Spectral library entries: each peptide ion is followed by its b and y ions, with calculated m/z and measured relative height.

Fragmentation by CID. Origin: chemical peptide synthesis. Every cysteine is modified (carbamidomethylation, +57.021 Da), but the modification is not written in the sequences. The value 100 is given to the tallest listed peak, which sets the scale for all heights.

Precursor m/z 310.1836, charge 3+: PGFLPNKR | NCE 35
155.081 4 b2
175.119 7 y1
257.658 12 y4++
302.150 10 b3
303.214 10 y2
314.200 3 y5++
387.735 14 y6++
415.234 15 b4
416.245 100 y7++
417.257 12 y3
512.287 2 b5
514.310 18 y4

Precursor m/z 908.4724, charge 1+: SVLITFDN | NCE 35
300.192 10 b3
395.156 12 y3
413.276 17 b4
496.204 86 y4
514.324 33 b5
609.288 41 y5
661.392 40 b6
722.372 54 y6
776.419 100 b7

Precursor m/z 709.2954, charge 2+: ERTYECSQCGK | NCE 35
286.151 9 b2
290.131 5 y5++
364.165 20 y3
463.687 5 b7++
492.223 11 y4
516.200 3 y8++
527.717 3 b8++
550.262 17 b4
579.255 18 y5
607.732 4 b9++
636.243 8 b10++
644.774 100 y10++
679.305 50 b5
739.286 44 y6
839.335 23 b6
868.329 8 y7
926.367 15 b7
1031.392 2 y8
1054.426 42 b8
1132.440 24 y9
1214.457 22 b9
1271.478 26 b10

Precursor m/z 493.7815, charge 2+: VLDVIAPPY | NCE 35
182.081 12 y1
213.160 3 b2
279.134 6 y2
328.187 5 b3
376.187 95 y3
427.255 12 b4
447.224 71 y4
540.339 94 b5
560.308 9 y5
611.376 100 b6
708.429 4 b7
774.403 5 y7
805.482 14 b8

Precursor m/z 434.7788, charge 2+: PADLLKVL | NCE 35
132.102 7 y1
169.097 22 b2
231.170 33 y2
284.124 33 b3
319.697 5 b6++
359.265 18 y3
369.231 100 b7++
397.208 27 b4
472.349 22 y4
510.292 50 b5
585.433 18 y5
638.387 56 b6
700.460 63 y6
737.456 28 b7
771.497 21 y7

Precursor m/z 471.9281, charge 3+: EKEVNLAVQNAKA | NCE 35
202.119 1 y4++
218.150 3 y2
243.632 1 b4++
258.145 2 b2
266.148 5 y5++
289.187 5 y3
300.653 3 b5++
315.682 24 y6++
351.201 15 y7++
357.195 11 b6++
387.187 3 b3
392.714 35 b7++
403.230 17 y4
407.743 5 y8++
442.248 50 b8++
464.764 4 y9++
486.256 2 b4
506.277 7 b9++
514.298 6 y10++
531.289 49 y5
563.299 8 b10++
578.820 3 y11++
598.817 14 b11++
600.299 9 b5
630.357 100 y6
642.867 3 y12++
662.865 45 b12++
701.394 18 y7
713.383 6 b6
784.420 10 b7
814.478 3 y8
883.488 1 b8

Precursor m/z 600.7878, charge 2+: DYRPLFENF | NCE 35
279.098 3 b2
280.129 21 y2
409.172 22 y3
435.199 100 b3
461.227 10 b7++
518.248 34 b8++
543.274 3 y8++
556.240 22 y4
645.336 33 b5
766.377 88 y6
792.404 67 b6
921.446 47 b7
922.478 25 y7
1035.489 26 b8

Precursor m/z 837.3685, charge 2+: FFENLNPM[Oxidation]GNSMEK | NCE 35
276.155 1 y2
295.144 2 b2
407.196 1 y3
424.187 2 b3
494.228 6 y4
538.230 5 b4
608.271 4 y5
651.314 22 b5
665.292 9 y6
690.300 9 y12++
763.834 4 y13++
765.357 30 b6
812.328 6 y7
862.409 1 b7
909.380 100 y8
1009.445 5 b8
1023.423 57 y9
1066.466 1 b9
1136.507 8 y10
1180.509 4 b10
1250.550 13 y11
1267.541 2 b11
1379.593 4 y12
1398.582 2 b12
1527.624 4 b13

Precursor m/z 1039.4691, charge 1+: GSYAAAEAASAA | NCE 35
519.241 2 y6
590.278 6 y7
650.278 6 b7
661.315 10 y8
721.315 13 b8
732.352 4 y9
792.352 37 b9
879.384 40 b10
950.421 100 b11

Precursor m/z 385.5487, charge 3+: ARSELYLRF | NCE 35
166.086 5 y1
218.139 8 y3++
222.614 1 b4++
228.146 1 b2
279.156 29 b5++
299.671 68 y4++
322.187 13 y2
356.213 7 y5++
360.687 59 b6++
417.229 16 b7++
435.271 100 y3
444.220 24 b4
495.280 11 b8++
557.304 48 b5
598.335 55 y4
720.367 6 b6

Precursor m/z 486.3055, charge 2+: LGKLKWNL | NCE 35
171.113 2 b2
246.145 4 y2
299.208 10 b3
363.737 4 b6++
401.253 40 y6++
412.292 63 b4
420.758 13 b7++
429.763 100 y7++
432.224 9 y3
540.387 10 b5
560.319 19 y4
673.403 37 y5
726.466 9 b6
801.498 5 y6
840.509 6 b7
858.520 12 y7

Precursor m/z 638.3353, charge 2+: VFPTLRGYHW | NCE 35
205.097 2 y1
247.144 3 b2
342.156 3 y2
505.219 1 y3
515.267 100 y8++
536.290 24 b9++
562.241 2 y4
588.801 10 y9++
714.430 3 b6
718.342 2 y5
831.426 2 y6
932.474 1 y7
934.515 5 b8
1029.526 19 y8
1071.573 5 b9